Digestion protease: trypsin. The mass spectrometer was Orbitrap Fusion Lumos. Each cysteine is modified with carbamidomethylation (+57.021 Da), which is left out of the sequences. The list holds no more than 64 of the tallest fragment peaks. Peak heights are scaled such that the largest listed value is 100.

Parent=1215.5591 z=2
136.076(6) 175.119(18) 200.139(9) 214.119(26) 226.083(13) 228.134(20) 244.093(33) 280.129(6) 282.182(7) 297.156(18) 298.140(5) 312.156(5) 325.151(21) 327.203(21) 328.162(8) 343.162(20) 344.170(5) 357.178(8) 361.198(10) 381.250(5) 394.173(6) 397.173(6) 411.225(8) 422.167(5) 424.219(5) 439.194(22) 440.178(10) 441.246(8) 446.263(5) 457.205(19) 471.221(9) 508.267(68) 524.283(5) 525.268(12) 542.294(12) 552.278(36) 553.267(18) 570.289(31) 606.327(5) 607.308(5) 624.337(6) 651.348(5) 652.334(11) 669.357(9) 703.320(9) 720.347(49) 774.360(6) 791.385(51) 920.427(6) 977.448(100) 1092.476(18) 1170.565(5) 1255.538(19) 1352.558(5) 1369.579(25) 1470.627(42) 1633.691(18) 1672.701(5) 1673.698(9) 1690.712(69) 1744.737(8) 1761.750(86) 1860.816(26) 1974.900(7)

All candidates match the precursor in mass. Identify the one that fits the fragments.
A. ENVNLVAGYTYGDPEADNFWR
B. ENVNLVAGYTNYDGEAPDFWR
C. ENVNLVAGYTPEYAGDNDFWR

B: ENVNLVAGYTNYDGEAPDFWR. Number of matched b and y ions: 14 for A, 20 for B and 14 for C.

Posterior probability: 0.99
Fragment assignments: 136.08 is Y immonium, 175.12 is y1, 200.14 is int NL-CO, 214.12 is int NV, 226.08 is b2-H2O, 228.13 is int NL, 244.09 is b2, 280.13 is int EAP-H2O, 298.14 is int EAP, 325.15 is b3-H2O, 327.20 is int VNL, 328.16 is int NVN, 343.16 is b3, 344.17 is y2-NH3, 361.20 is y2, 439.19 is b4-H2O, 440.18 is b4-NH3, 441.25 is int NVNL, 457.21 is b4, 508.27 is y3, 542.29 is a5, 552.28 is b5-H2O, 553.27 is b5-NH3, 570.29 is b5, 651.35 is b6-H2O, 652.33 is b6-NH3, 669.36 is b6, 703.32 is y5-NH3, 720.35 is y5, 774.36 is y6-NH3, 791.39 is y6, 920.43 is y7, 977.45 is y8, 1092.48 is y9, 1255.54 is y10, 1352.56 is y11-NH3, 1369.58 is y11, 1470.63 is y12, 1633.69 is y13, 1672.70 is y14-H2O, 1673.70 is y14-NH3, 1690.71 is y14, 1744.74 is y15-NH3, 1761.75 is y15, 1860.82 is y16